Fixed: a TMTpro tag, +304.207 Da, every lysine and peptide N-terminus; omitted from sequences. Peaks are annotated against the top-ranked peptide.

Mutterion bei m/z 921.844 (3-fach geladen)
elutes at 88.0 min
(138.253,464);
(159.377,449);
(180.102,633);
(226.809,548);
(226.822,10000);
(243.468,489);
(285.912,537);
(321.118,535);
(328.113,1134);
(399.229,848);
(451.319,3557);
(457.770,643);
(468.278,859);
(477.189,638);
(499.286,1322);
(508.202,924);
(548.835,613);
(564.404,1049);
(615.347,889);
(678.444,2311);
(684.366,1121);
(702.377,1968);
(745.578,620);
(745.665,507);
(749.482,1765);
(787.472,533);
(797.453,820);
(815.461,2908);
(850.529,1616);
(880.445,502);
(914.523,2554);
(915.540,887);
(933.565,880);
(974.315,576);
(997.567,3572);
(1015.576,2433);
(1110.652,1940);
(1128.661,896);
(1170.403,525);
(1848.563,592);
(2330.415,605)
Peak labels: 451.32 -> y_1 +K | 564.40 -> y_2 +L | 678.44 -> y_3 +N | 749.48 -> y_4 +A | 850.53 -> y_5 +T | 997.57 -> y_6 +M(ox) | 499.29 -> y_6²⁺ | 1110.65 -> y_7 +L | 468.28 -> b_1 +Y | 615.35 -> b_2 +F | 702.38 -> b_3 +S | 815.46 -> b_4 +I | 914.52 -> b_5 +V | 1015.58 -> b_6 +T | 1128.66 -> b_7 +I | 933.57 -> y_6-CH4SO | 684.37 -> b_3-H2O | 797.45 -> b_4-H2O | 328.11 -> int. PDD
Proposed peptide: YFSIVTIPDDPTLM(ox)TANLK
P(correct): 0.99
PTMs: oxidation on M14 | Molecular formula: C114[13C]14H205N23[15N]4O37S | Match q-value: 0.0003 | Protein: Flagellar assembly factor FliW (fliW, Q6MQD1) | Protein positions: 92-110 | Stretches of unproven order: P8-T12

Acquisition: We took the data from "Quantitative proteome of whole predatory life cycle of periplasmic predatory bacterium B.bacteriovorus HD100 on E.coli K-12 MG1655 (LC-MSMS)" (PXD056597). The sample derives from Bdellovibrio bacteriovorus HD100. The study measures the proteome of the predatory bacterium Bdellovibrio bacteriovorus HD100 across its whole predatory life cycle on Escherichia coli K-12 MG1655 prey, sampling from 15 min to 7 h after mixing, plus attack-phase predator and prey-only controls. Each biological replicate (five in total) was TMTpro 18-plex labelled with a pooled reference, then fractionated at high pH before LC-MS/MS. Conditions of this sample: strain: HD100 and K-12 MG1655; material: cell pellet; genotype: wild type; medium: Ca/HEPES buffer. The sample was digested using trypsin. The mass spectrometer used for acquisition was Orbitrap Fusion Lumos.